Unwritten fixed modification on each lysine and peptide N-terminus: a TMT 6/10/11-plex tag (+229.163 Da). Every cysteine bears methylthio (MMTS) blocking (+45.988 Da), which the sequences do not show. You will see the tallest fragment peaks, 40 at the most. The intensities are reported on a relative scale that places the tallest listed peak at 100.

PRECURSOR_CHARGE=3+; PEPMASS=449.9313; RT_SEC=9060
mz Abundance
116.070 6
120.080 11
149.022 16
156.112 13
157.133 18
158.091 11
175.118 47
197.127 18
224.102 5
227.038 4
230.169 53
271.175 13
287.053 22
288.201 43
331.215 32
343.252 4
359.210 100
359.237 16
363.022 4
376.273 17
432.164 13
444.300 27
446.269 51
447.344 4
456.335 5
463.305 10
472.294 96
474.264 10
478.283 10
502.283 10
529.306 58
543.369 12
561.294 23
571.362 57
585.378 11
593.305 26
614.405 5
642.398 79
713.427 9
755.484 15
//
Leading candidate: ELVALM[+15.9949]SAIR, 0.99
Mods: oxidation on M6; Monoisotopic mass: 1346.7795 Da; Precursor mass error: -5.5 ppm; Share of listed intensity explained: 76%; Backbone bonds with an ion: 9 of 9; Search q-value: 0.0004; Order taken from the database: none
Peak identities: 158.091 -> y1-NH3; 175.118 -> y1; 230.169 -> whole tag; 271.175 -> y2-NH3; 288.201 -> y2; 331.215 -> a1; 359.210 -> b1; 359.237 -> y3; 444.300 -> a2; 446.269 -> y4; 472.294 -> b2; 529.306 -> y5-CH4SO; 543.369 -> a3; 571.362 -> b3; 593.305 -> y5; 614.405 -> a4; 642.398 -> b4; 713.427 -> y7-CH4SO; 755.484 -> b5

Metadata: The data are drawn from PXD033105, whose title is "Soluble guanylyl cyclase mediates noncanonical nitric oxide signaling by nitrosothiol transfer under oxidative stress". Organisms in this study: Mus musculus and Rattus norvegicus. Proteins digested with trypsin, TMT 10-plex labelled, pooled, high-pH RP fractionated; biotinylated (formerly S-nitrosated) peptides enriched by avidin affinity; nano-LC C18 on Orbitrap, data-dependent CID MS/MS. The protein sample was treated with trypsin for digestion. Tandem mass spectra were obtained on Q Exactive HF.